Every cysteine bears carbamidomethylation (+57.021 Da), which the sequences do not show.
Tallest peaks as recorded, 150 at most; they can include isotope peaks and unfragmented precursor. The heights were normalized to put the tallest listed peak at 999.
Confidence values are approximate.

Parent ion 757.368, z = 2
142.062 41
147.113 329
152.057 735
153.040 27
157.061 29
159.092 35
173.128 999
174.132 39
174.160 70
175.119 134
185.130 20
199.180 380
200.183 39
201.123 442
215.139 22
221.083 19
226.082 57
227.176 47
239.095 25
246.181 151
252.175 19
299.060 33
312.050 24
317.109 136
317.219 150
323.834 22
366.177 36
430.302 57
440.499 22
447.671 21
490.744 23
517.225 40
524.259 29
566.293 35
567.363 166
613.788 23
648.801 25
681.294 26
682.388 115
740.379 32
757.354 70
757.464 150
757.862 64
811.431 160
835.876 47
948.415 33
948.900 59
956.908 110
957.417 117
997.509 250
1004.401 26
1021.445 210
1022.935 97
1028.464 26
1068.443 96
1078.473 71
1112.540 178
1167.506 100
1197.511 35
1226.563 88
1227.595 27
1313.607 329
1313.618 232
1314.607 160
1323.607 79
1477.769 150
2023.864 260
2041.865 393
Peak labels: y1 (147.113); imm(W) (159.092); a2 (173.128); a2 13C (174.132); internal LA (185.130); b2 (201.123); y2 (246.181); internal SND (317.109); y3 (317.219); internal DHL (366.177); y4 (430.302); y8-NH3^2 (490.744); b5 (517.225); y5 (567.363); y10^2 (613.788); y11-NH3^2 (648.801); y6 (682.388); y7 (811.431); y8 (997.509); y9 (1112.540); b10 (1197.511); y11 (1313.607); y11 13C (1314.607)
Peptide candidates:
1. SLSNDWEDHLAVK: 99%
Elemental formula: C66H100N18O23
Calculated monoisotopic mass: 1512.7209 Da
Matched intensity: 47%
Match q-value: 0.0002
Species: Caenorhabditis elegans
Neutral mass: 1512.721 Da

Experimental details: organism=Caenorhabditis elegans. The proteins had been digested by trypsin. MS used: Q Exactive. The peak lists were processed by MaxQuant, which moves fragments of known charge to their 1+ m/z.